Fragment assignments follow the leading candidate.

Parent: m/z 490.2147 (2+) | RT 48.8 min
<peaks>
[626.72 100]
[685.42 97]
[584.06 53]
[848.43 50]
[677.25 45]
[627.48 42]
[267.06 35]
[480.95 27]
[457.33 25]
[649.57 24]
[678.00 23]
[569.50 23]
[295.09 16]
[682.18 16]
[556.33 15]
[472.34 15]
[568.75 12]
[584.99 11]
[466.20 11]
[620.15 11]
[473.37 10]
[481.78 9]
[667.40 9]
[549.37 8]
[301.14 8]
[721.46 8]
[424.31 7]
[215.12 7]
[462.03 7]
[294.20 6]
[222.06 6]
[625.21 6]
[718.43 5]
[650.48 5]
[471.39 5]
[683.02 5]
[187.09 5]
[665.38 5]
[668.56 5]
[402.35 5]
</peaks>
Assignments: 556.33 y4, 685.42 y5 +E, 848.43 y6 +Y, 295.09 b2 +MY, 424.31 b3 +E, 718.43 b5 +FF, 667.40 y5-H2O, 267.06 a2, 668.56 y5-H2O 13C
Suggested sequence: MYEFFDK, probability 95%
Molecular formula: C47H62N8O13S
Bonds covered: 4 of 6
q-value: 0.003
Measured neutral mass: 978.415 Da
Residues the ladder does not order: D6-K7

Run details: Recorded for this sample: run type: fraction series; organism: Methanosaeta and Candidatus Velamenicoccus archaeovorus (enrichment culture); material: cells; medium: methanogenic medium with limonene as carbon source; fraction: gel slice 10. The protein sample was treated with trypsin for digestion. The fragmentation method was CID, and the measurements were made on LTQ Orbitrap Velos. Fragment masses are of low resolution, good to about 0.5 m/z.